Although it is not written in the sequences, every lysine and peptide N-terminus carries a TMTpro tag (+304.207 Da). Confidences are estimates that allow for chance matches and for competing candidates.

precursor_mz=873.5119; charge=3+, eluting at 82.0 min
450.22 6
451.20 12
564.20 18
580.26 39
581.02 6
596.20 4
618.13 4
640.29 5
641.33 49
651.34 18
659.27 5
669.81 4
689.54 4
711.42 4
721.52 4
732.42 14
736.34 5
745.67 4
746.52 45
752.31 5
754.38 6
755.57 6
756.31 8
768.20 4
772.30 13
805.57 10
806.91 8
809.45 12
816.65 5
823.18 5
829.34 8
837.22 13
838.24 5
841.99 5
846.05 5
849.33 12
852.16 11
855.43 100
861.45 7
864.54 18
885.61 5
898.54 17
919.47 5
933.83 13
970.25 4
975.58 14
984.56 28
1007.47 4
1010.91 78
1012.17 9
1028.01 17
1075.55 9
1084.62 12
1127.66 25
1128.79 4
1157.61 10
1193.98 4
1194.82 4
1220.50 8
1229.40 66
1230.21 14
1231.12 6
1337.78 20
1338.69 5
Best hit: GSDTAIKPLPSYESLK (very high)
PTMs: only the fixed ones
Molecular formula: C100[13C]21H199N21[15N]6O35
Monoisotopic mass: 2617.5149 Da
Mass error: -0.4 ppm
Share of listed intensity explained: 34%
Backbone bonds with an ion: 7 of 15
Taxon: Mus musculus
Order taken from the database: G1-D3, T4-A5, P8-L9, P10-E13, S14-L15
Fragment matches: 451.20 is y1; 564.20 is b3; 641.33 is b7 2+; 651.34 is y3; 736.34 is b5; 746.52 is b9 2+; 829.34 is b11-H2O 2+; 849.33 is b6; 885.61 is y10 2+; 975.58 is b13-H2O 2+; 984.56 is b13 2+; 1028.01 is b14 2+ or y13 2+; 1075.55 is b15-H2O 2+; 1084.62 is b15 2+; 1127.66 is y7; 1128.79 is y7 13C; 1337.78 is y9; 1338.69 is y9 13C

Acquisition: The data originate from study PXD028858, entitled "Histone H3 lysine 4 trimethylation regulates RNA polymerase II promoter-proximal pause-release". Sample organism: Mus musculus. Sample conditions: strain: E14 embryonic stem cells, DPY30-mAID; material: cells; extract: immunoprecipitate; mixed conditions: vehicle (DMSO) 0 h and auxin 8 h; anti-RNA polymerase II and IgG control pull-downs. Digestion of the proteins employed trypsin. MS/MS on Orbitrap Fusion Lumos, fragmentation by CID. MS2 resolution: low (0.5 m/z tolerance).